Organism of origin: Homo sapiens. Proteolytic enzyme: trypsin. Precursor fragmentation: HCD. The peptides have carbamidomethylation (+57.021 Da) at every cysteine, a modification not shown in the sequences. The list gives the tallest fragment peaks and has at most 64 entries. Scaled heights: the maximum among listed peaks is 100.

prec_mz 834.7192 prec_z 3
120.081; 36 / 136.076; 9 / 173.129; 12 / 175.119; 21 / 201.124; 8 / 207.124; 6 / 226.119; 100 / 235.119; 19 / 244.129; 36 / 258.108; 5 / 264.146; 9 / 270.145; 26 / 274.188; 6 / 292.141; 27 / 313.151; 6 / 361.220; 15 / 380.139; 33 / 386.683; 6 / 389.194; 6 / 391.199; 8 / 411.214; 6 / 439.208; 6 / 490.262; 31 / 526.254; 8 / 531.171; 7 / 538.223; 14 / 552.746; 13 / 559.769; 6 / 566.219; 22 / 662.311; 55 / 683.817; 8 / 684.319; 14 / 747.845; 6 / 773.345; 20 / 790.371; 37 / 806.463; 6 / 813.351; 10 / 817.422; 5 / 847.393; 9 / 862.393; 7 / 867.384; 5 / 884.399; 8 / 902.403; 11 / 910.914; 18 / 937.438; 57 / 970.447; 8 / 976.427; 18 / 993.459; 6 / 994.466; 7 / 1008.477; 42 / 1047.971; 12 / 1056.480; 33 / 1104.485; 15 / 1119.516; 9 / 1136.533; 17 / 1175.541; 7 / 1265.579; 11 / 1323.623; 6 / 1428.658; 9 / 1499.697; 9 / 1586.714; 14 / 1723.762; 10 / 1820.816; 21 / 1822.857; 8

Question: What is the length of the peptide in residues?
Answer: 22 residues.

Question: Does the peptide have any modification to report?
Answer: Yes. Mods: carbamylation on the N-terminus.

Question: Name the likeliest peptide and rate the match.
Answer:
#1 [+43.0058]-SLFPGHPHSAYEQAFQGDESVR, 99%

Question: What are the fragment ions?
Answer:
immonium F	120.081
immonium Y	136.076
y1	175.119
int(HP-CO)	207.124
b2-H2O	226.119
int(HP)	235.119
b2	244.129
int(EQ)	258.108
y2	274.188
int(PGH)	292.141
y3	361.220
y7-H2O 2+	386.683
int(PGHP)	389.194
b3	391.199
int(FPGH)	439.208
y4	490.262
int(PGHPH)	526.254
y10-H2O 2+	559.769
y6	662.311
b12 2+	683.817
b12 2+ isotope	684.319
b13 2+	747.845
y7-NH3	773.345
y7	790.371
y15 2+	862.393
y16-NH3 2+	902.403
y16 2+	910.914
y8	937.438
y17-H2O 2+	970.447
y9	1008.477
y19-NH3 2+	1047.971
y19 2+	1056.480
y10-NH3	1119.516
y10	1136.533
y11	1265.579
y14	1586.714
y15	1723.762
y16	1820.816

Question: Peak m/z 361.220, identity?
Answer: m/z 361.220: y3, the last 3 residues (SVR), charge 1+.

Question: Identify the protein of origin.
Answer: Prolow-density lipoprotein receptor-related protein 1 (LRP1, Q07954), residues 3880 to 3901.

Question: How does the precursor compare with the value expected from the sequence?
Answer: The error is -0.1 ppm, given a calculated m/z of 834.7193.

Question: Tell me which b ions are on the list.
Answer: b2, b3, b12 and b13.